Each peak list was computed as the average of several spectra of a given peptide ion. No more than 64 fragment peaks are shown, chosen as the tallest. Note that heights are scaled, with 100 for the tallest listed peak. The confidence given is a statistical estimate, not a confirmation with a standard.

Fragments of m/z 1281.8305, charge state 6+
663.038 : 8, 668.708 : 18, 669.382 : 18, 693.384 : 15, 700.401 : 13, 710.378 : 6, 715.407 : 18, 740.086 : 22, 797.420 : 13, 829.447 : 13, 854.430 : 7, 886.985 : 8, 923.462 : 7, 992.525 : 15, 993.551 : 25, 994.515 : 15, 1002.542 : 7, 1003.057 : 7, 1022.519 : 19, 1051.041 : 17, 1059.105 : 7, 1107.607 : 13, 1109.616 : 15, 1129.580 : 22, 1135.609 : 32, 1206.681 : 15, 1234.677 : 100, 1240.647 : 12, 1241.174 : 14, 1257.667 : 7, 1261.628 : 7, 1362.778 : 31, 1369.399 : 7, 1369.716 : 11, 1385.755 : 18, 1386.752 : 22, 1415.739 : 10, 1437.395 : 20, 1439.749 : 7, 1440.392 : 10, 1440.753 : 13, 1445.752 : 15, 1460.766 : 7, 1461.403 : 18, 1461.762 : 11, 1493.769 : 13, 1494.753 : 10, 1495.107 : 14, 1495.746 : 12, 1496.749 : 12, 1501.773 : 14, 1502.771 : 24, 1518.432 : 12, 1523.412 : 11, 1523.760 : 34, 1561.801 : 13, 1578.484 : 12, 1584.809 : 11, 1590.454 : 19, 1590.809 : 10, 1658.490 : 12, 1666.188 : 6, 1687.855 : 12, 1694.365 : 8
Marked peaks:
mz,ion
715.407,y6
829.447,y7 +N
992.525,y8 +Y
1129.580,y9 +H
1257.667,y10 +K
1385.755,y11 +K
693.384,y11^2
994.515,y15^2
1051.041,y16^2 +I
1584.809,y41^3
1240.647,y10-NH3
710.378,b6-NH3
797.420,b7-NH3
854.430,b8-NH3
1022.519,b10-NH3
1135.609,b11-NH3
1234.677,b12-NH3
1362.778,b13-NH3
1002.542,b19-NH3^2
1059.105,b20-NH3^2
1109.616,b21-NH3^2
1502.771,b28-NH3^2
1003.057,b19-NH3^2 M+1
1386.752,y11 M+1
Interpretation: QVTLRESGPALVKPTQTLTLTC[+57.0215]TFSGFSLSTAGMSVGWIRQPPGKALEWLADIWWDDKKHYNPSLKDR (prob. 60%); or another sequence or form (prob. 40%)

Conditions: Fragmentation by HCD.